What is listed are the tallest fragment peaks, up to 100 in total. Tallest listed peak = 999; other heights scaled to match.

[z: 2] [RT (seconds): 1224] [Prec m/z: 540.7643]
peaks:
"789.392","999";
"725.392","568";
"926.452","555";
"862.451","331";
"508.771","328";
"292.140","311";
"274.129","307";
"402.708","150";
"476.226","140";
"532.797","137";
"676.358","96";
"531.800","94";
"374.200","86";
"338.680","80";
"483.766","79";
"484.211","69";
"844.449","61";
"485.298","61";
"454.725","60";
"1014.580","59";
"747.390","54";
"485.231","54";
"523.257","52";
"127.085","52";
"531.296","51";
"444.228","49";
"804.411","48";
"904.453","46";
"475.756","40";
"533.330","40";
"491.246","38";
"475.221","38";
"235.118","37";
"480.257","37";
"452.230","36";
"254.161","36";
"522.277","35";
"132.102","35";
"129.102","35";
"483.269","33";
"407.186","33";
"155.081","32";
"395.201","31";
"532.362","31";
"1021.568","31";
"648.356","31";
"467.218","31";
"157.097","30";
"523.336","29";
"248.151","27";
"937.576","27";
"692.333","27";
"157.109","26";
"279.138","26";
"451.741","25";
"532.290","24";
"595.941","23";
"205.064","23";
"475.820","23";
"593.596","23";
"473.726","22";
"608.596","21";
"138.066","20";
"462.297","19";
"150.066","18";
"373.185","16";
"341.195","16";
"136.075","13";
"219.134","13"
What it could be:
1. GPHPQREM[+15.9949]L (strong, 95%)
Modified residues: oxidation on M8
Error: -3.9 ppm
Explained intensity: 61%
Organism: Homo sapiens
Ions assigned:
127.09: a2
132.10: y1
155.08: b2
235.12: internal PH
274.13: b3-H2O
279.14: y2
292.14: b3
395.20: y6++
454.73: y7-H2O++
475.22: b8++
508.77: precursor-CH4SO++
692.33: y5
725.39: y6-CH4SO
789.39: y6
862.45: y7-CH4SO
926.45: y7

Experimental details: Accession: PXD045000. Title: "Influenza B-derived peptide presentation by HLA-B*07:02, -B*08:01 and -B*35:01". The analysed material came from Homo sapiens. Experimental condition: strain: C1R.B*07:02; material: B-lymphoblastoid cells; genotype: transfected with HLA-B*07:02; treatment: uninfected; extract: HLA class I peptides immunopurified with W6/32 antibody; fraction: pool 2. The peptides under study were measured in the absence of a protease digestion step. Spectra were acquired on Q Exactive.